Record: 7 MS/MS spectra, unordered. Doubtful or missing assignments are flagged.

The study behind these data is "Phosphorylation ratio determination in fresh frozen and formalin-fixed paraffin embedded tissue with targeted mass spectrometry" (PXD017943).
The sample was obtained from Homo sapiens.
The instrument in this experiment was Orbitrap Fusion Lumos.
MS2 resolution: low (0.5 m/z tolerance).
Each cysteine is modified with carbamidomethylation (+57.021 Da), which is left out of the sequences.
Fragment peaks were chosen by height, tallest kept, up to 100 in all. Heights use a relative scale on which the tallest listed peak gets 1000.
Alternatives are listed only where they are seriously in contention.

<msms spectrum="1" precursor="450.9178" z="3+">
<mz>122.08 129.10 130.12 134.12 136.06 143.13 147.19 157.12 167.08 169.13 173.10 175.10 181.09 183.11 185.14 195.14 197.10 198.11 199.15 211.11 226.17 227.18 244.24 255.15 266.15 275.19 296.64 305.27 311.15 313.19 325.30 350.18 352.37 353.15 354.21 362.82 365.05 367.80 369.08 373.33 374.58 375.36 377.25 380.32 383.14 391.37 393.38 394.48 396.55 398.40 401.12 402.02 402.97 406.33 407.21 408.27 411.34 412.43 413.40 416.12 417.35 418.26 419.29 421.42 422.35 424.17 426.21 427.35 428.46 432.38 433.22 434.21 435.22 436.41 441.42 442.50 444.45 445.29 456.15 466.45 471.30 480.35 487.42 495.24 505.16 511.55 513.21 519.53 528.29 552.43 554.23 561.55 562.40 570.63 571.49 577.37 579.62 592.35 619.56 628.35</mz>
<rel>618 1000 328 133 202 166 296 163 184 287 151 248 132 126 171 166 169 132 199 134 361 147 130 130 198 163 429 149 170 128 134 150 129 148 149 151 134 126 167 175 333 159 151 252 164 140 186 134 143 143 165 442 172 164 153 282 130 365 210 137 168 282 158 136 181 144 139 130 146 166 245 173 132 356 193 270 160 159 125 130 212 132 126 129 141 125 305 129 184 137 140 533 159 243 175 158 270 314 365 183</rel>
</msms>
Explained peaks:
* 147.19 = y1
* 275.19 = y2
* 374.58 = y3
* 471.30 = y4
* 619.56 = y11(2+)
* 211.11 = b2
* 129.10 = y1-18
Top candidate: LPKSLSSS[+79.9663]PVKK
Confidence: 55%
Not ruled out: LPKSLS[+79.9663]SSPVKK (prob. 20%); LPKSLSS[+79.9663]SPVKK (prob. 20%)
These differ only in where the modification sits.

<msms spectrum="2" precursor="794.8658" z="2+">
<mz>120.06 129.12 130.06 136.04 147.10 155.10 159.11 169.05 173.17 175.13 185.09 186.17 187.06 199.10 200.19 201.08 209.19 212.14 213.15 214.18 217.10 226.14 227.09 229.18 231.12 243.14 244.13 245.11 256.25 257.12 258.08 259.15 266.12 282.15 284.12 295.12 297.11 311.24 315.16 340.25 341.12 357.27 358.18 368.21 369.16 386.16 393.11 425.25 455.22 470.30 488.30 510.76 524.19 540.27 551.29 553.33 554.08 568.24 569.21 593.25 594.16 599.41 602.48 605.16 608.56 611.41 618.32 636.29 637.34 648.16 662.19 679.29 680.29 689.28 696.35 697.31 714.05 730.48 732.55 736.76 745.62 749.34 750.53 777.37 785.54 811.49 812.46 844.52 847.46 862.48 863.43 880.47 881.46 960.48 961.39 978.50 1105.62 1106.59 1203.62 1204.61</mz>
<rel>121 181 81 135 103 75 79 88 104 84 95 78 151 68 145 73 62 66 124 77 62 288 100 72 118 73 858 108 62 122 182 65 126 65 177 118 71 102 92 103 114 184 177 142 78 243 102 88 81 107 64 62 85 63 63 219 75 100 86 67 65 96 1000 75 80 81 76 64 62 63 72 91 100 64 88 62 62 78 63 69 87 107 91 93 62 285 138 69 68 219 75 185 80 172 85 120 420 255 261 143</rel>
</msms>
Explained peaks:
* 147.10 = y1
* 357.27 = b3
* 602.48 = b6
* 960.48 = b9
* 129.12 = y1-18
* 393.11 = y3-18
* 540.27 = y4-18
* 662.19 = y6-98
* 811.49 = b8-18
* 226.14 = b2-18 or y2-18
* 244.13 = b2 or y2
* 961.39 = b9+i
Top candidate: WGIASSVKMAM[+15.9949]S[+79.9663]PK
Confidence: 80%
Not ruled out: WGIASSVKM[+15.9949]AMS[+79.9663]PK (prob. 20%)
These differ only in where the modification sits.

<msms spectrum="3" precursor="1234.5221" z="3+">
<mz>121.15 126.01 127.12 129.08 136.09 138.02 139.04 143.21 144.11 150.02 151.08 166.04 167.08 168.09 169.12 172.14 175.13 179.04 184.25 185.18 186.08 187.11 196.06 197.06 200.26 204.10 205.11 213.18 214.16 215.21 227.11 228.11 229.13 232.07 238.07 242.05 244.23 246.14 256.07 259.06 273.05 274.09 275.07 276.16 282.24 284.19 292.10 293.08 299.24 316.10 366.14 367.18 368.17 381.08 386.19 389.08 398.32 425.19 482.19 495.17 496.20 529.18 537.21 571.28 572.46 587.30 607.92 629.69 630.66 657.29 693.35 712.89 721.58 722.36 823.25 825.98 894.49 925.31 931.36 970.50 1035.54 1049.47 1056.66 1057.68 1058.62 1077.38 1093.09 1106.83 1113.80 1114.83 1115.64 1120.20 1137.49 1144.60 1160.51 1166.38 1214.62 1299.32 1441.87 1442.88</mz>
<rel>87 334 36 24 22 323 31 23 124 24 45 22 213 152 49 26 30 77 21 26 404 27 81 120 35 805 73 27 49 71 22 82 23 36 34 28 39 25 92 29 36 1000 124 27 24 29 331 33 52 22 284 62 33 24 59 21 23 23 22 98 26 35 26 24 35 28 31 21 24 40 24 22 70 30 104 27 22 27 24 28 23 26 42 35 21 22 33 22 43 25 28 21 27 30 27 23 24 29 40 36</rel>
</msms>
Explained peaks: none made
Top candidate: not identified

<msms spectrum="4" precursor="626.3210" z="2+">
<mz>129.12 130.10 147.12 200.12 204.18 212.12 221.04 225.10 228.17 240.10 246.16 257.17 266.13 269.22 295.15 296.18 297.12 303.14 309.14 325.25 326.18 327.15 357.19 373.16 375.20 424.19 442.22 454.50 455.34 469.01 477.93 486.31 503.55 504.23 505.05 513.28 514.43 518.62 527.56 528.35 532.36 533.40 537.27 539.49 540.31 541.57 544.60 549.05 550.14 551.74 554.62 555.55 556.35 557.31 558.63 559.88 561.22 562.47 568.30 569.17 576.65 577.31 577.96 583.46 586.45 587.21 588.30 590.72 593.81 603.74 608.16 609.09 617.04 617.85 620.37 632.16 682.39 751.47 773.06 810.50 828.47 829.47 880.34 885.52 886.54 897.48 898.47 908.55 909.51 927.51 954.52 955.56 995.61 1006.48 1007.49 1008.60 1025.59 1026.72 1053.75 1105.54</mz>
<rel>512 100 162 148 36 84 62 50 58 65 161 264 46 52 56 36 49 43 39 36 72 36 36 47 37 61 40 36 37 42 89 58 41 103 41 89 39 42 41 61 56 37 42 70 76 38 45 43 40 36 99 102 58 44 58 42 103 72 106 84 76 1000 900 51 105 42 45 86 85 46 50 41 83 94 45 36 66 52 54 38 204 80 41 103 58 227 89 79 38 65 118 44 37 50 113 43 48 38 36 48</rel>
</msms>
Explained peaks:
* 147.12 = y1
* 442.22 = y3
* 897.48 = y7
* 954.52 = y8
* 477.93 = y8(2+)
* 1025.59 = y9
* 513.28 = y9(2+)
* 810.50 = b8
* 1105.54 = b10
* 129.12 = y1-18
* 257.17 = y2-18
* 927.51 = y9-98
* 504.23 = b10-98(2+) or y9-18(2+)
* 1007.49 = b10-98 or y9-18
* 577.31 = precursor-98(2+)
* 898.47 = y7+i
* 955.56 = y8+i
* 1026.72 = y9+i
Top candidate: ILAGTPQES[+79.9663]KK
Confidence: 95%
Precursor error: +0.2 ppm | Backbone bonds with an ion: 5 of 10

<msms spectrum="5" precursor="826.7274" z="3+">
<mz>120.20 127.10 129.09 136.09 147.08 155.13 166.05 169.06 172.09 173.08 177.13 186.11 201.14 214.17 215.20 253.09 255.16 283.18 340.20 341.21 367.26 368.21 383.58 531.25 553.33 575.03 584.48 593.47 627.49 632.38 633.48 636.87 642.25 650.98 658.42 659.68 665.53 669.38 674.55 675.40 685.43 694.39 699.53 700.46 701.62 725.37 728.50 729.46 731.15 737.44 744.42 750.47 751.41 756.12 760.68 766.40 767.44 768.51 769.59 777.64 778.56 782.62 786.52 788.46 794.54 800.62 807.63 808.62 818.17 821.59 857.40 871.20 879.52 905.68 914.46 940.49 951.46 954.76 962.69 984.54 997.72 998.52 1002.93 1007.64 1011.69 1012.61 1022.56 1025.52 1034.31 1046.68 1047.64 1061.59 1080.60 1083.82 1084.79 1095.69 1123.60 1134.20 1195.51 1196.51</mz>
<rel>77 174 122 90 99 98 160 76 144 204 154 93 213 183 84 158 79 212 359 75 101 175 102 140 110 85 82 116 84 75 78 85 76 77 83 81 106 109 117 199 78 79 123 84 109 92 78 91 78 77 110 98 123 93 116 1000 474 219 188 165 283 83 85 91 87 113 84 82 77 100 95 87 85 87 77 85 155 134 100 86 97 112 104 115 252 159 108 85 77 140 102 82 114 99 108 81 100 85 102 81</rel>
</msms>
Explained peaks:
* 147.08 = y1
* 367.26 = y3
* 669.38 = y6
* 766.40 = y7
* 879.52 = y8
* 1080.60 = y10
* 1195.51 = y11
* 214.17 = b2
* 675.40 = b6
* 642.25 = b12(2+)
* 800.62 = b15(2+)
* 905.68 = b17(2+)
* 129.09 = y1-18
* 658.42 = b6-17
* 744.42 = b7-98
* 650.98 = b13-98(2+)
* 694.39 = b14-98(2+)
* 751.41 = b15-98(2+)
* 186.11 = a2
* 283.18 = a3
* 136.09 = Y immonium
* 767.44 = y7+i
* 1196.51 = y11+i
Top candidate: VNPHKVS[+79.9663]PASSVDSNIPSSQGYK
Confidence: 65%
Not ruled out: VNPHKVSPAS[+79.9663]SVDSNIPSSQGYK (prob. 15%); VNPHKVSPASS[+79.9663]VDSNIPSSQGYK (prob. 15%)
These differ only in where the modification sits.

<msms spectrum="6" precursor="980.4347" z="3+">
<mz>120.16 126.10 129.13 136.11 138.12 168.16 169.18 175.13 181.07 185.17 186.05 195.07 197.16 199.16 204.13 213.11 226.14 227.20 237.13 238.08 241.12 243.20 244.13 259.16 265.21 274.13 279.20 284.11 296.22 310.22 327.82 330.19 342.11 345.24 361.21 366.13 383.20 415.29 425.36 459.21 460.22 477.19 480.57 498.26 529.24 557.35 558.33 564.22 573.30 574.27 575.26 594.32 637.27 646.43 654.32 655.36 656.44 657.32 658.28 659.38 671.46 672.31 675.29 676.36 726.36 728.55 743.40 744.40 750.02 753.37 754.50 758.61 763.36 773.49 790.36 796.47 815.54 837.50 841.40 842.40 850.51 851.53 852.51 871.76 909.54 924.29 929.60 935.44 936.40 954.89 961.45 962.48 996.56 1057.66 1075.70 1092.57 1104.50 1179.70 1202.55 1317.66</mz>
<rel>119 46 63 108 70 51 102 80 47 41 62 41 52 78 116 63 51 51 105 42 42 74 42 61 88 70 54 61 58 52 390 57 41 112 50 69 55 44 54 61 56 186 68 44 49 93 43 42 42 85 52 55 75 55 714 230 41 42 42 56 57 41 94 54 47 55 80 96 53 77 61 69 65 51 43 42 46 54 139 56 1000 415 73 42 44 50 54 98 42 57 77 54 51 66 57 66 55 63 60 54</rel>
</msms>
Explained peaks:
* 175.13 = y1
* 274.13 = y2
* 345.24 = y3
* 557.35 = y5
* 654.32 = y6
* 327.82 = y6(2+)
* 753.37 = y7
* 850.51 = y8
* 1092.57 = y10
* 1179.70 = y11
* 265.21 = b2
* 477.19 = b4-98
* 574.27 = b5-98
* 935.44 = b8-98
* 1202.55 = b11-98
* 996.56 = b18-98(2+)
* 237.13 = a2
* 120.16 = F immonium
* 136.11 = Y immonium
* 558.33 = y5+i
* 655.36 = y6+i
* 851.53 = y8+i
* 936.40 = b8-98+i
Top candidate: TYET[+79.9663]PPPS[+79.9663]PGLDPTFSNQPVPPDAVR
Confidence: 90%
Not ruled out: T[+79.9663]YETPPPS[+79.9663]PGLDPTFSNQPVPPDAVR (prob. 10%)
These differ only in where the modification sits.
Precursor error: -0.2 ppm | Backbone bonds with an ion: 10 of 25

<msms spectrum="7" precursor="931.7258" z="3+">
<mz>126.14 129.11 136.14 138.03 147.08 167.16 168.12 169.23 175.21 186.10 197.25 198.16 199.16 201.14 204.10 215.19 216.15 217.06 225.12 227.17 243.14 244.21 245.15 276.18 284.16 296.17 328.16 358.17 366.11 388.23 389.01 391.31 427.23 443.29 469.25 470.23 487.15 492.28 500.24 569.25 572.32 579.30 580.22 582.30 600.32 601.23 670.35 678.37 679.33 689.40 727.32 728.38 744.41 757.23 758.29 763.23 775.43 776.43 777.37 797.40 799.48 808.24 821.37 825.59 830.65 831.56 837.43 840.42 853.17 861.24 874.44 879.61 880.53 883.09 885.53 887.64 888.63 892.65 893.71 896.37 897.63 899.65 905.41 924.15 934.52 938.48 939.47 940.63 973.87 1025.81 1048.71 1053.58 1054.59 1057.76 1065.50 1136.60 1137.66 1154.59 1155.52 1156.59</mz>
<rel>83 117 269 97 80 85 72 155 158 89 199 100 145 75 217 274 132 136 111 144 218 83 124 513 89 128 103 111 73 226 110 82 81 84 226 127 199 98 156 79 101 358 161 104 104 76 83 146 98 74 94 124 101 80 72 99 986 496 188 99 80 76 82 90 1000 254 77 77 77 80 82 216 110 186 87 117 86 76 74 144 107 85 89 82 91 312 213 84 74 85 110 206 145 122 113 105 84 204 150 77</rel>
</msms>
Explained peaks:
* 175.21 = y1
* 276.18 = y2
* 391.31 = y3
* 492.28 = y4
* 579.30 = y5
* 678.37 = y6
* 775.43 = y7
* 388.23 = y7(2+)
* 938.48 = y8
* 1053.58 = y9
* 1154.59 = y10
* 243.14 = b2
* 487.15 = b4
* 600.32 = b5
* 225.12 = b2-18
* 469.25 = b4-18
* 582.30 = b5-18
* 797.40 = b7-18
* 879.61 = b16-98(2+)
* 215.19 = a2
* 572.32 = a5
* 136.14 = Y immonium
* 580.22 = y5+i
* 776.43 = y7+i
* 939.47 = y8+i
* 1054.59 = y9+i
* 1155.52 = y10+i
Top candidate: EIEDLSQSQS[+79.9663]PESETDYPVSTDTR
Confidence: 75%
Not ruled out: EIEDLSQSQSPES[+79.9663]ETDYPVSTDTR (prob. 10%); EIEDLSQS[+79.9663]QSPESETDYPVSTDTR (prob. 5%)
These differ only in where the modification sits.